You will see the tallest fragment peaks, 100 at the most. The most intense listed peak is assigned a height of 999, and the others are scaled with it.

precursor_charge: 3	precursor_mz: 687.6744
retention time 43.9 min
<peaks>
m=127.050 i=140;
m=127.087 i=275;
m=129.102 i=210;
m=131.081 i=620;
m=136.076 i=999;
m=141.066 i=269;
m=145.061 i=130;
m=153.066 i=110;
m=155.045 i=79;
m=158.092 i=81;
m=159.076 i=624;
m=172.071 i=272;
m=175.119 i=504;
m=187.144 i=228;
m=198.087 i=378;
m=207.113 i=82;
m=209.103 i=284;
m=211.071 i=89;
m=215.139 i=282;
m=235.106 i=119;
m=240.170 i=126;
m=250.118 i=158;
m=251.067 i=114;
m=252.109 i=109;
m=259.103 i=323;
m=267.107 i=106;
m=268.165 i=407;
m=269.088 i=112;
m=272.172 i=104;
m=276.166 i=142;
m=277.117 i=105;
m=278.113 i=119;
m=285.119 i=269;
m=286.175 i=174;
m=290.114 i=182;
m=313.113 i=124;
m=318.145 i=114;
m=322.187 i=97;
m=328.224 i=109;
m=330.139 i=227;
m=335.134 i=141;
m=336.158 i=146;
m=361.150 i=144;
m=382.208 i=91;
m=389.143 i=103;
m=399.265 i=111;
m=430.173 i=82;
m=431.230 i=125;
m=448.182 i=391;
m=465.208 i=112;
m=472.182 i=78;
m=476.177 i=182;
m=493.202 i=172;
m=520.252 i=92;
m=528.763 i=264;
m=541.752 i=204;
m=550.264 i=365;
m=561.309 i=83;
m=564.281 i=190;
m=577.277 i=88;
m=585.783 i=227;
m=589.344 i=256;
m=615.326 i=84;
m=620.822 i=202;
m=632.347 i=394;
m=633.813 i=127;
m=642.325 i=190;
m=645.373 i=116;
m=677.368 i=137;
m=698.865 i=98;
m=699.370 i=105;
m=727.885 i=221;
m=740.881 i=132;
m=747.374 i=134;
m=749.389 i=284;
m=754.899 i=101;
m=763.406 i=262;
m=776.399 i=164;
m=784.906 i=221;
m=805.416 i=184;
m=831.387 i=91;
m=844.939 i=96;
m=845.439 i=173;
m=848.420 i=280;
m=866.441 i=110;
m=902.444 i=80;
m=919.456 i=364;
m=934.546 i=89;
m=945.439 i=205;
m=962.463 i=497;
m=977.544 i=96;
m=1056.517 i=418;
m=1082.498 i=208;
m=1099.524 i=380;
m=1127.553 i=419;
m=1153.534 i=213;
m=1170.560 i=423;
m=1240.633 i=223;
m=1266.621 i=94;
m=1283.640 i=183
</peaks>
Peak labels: 175.12 [y1], 276.17 [y2], 561.31 [y4], 632.35 [y5], 747.37 [y6], 848.42 [y7], 962.46 [y8], 1099.52 [y9], 550.26 [y9^2+], 1170.56 [y10], 585.78 [y10^2+], 1283.64 [y11], 642.33 [y11^2+], 698.87 [y12^2+], 749.39 [y13^2+], 784.91 [y14^2+], 866.44 [y15^2+], 159.08 [b2], 330.14 [b4], 493.20 [b5], 158.09 [y1-NH3], 615.33 [y5-NH3], 831.39 [y7-NH3], 945.44 [y8-NH3], 1082.50 [y9-NH3], 541.75 [y9-NH3^2+], 1153.53 [y10-NH3], 1266.62 [y11-NH3], 633.81 [y11-NH3^2+], 740.88 [y13-NH3^2+], 776.40 [y14-NH3^2+], 141.07 [b2-H2O], 198.09 [b3-H2O], 313.11 [b4-NH3], 476.18 [b5-NH3], 131.08 [a2], 465.21 [a5], 127.05 [internal SG-H2O], 145.06 [internal SG], 172.07 [internal GN], 187.14 [internal TI-CO], 207.11 [internal YA-CO], 209.10 [internal AH], 215.14 [internal TI], 235.11 [internal YA], 250.12 [internal NY-CO], 252.11 [internal HN], 259.10 [internal SGN], 268.17 [internal ATI-H2O], 278.11 [internal NY], 286.18 [internal ATI], 322.19 [internal IAH], 328.22 [internal TII], 335.13 [internal GNY], 136.08 [Y immonium], 699.37 [y12^2+ iso1]
Best hit: ASGNYATIIAHNTDANK(+43.01)TR (80%); alternatively none of these (20%)

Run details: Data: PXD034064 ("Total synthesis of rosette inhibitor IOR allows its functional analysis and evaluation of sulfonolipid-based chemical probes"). The sample was digested using trypsin.